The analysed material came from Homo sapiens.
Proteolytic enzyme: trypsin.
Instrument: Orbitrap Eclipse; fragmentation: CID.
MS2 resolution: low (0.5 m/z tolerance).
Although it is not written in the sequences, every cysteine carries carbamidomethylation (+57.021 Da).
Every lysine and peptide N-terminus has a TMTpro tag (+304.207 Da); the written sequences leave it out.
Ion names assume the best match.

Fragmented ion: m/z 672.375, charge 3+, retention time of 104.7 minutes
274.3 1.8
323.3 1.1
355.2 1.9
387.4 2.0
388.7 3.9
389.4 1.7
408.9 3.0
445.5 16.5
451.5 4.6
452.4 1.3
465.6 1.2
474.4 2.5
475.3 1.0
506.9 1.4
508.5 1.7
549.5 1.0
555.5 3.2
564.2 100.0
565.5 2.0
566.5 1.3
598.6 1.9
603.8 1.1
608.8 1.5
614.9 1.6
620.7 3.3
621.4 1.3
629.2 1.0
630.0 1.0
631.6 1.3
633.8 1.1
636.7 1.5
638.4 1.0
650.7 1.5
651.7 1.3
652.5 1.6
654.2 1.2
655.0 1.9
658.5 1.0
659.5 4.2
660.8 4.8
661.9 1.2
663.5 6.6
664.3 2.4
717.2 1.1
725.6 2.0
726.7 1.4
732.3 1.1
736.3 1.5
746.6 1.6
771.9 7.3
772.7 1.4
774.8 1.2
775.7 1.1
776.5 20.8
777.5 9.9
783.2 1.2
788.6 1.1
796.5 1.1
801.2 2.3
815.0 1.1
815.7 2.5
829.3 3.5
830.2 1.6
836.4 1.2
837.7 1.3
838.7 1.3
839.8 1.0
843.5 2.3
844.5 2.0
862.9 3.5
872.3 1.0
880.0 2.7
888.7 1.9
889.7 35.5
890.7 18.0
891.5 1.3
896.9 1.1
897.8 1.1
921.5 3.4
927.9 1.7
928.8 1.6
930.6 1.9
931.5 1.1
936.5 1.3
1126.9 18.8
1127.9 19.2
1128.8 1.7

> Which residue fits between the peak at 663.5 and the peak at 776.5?
Delta = 113.0; match: leucine or isoleucine (L/I) (residue mass 113.1).

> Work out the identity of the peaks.
564.2: y10(2+)
889.7: b5
776.5: b4
1126.9: y10
890.7: b5 isotope
445.5: b5(2+)
777.5: b4 isotope
771.9: b11(2+)
663.5: b3
659.5: y6
620.7: y11(2+)
474.4: y4
475.3: y4 isotope

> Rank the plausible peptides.
EDNLIPEQINASIVR (very strong)